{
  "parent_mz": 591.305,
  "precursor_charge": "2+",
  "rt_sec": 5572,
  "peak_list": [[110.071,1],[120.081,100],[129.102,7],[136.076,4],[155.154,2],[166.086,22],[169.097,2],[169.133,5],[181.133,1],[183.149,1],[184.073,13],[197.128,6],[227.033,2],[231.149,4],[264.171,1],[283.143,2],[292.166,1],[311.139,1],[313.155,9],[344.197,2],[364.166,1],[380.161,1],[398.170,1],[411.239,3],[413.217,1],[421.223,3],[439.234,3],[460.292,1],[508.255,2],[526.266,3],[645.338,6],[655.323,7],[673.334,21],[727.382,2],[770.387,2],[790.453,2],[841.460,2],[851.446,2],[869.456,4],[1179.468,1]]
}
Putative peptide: KYFSFPVFF
Confidence in the match: near certain, 99%
Modified residues: none | Formula: C64H80N10O12 | Share of listed intensity explained: 84% | Bonds covered: 7 of 8 | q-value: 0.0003 | Protein's organism: Homo sapiens | Precursor neutral mass: 1180.595 Da | Order taken from the database: K1-Y2
Peak labels:
immonium F 120.081
immonium Y 136.076
y1 166.086
int PV-CO 169.133
int PV 197.128
a2 264.171
int YF-CO 283.143
b2 292.166
int YF 311.139
y2 313.155
int FPV 344.197
int YFS-H2O 380.161
int YFS 398.170
a3 411.239
b3-H2O 421.223
b3 439.234
b4-H2O 508.255
b4 526.266
a5 645.338
b5-H2O 655.323
b5 673.334
b6 770.387
a7 841.460
b7-H2O 851.446
b7 869.456

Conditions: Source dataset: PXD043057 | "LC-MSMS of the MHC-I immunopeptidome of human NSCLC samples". Species of origin: Homo sapiens. Conditions of this sample: material: lung tumor tissue; clinical group: non-small cell lung carcinoma; extract: MHC class I immunoprecipitation (W6/32), eluted peptides. The peptides were measured without protease digestion. Mass spectrometer used: orbitrap.